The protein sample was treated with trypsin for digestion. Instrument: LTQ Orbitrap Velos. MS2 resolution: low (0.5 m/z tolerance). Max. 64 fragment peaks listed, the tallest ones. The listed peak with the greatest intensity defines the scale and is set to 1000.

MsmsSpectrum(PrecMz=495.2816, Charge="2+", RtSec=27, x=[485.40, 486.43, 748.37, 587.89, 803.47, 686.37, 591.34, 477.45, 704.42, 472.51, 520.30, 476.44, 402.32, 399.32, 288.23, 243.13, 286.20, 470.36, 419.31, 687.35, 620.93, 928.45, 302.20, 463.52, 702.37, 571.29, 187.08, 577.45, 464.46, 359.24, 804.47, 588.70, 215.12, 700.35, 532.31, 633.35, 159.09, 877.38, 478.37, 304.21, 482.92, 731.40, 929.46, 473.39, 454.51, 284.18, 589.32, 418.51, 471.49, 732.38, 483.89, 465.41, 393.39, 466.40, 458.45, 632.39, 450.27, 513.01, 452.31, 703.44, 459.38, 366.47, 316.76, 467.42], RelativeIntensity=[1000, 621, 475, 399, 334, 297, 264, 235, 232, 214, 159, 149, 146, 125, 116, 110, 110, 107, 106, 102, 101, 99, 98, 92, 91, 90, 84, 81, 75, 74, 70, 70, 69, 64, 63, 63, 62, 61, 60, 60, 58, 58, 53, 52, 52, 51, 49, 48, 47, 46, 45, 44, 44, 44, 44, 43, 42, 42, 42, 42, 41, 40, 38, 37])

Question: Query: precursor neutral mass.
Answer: 988.549 Da; that is (m/z − 1.00728) times 2.

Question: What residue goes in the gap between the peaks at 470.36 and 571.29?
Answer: Measured gap 100.93 versus residue mass 101.05: a match to threonine (T).

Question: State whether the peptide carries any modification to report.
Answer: No modification to report.

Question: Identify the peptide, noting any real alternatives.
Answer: SVVLATGGASK
Confidence: 99%

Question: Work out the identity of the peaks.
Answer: 159.09 [a2], 187.08 [b2], 286.20 [b3], 288.23 [y3-NH3], 399.32 [b4], 402.32 [y9^2 or y5-NH3], 419.31 [y5], 452.31 [b5-H2O], 470.36 [b5], 520.30 [y6], 571.29 [b6], 591.34 [y7], 686.37 [y8-H2O], 704.42 [y8], 803.47 [y9], 804.47 [y9 isotope]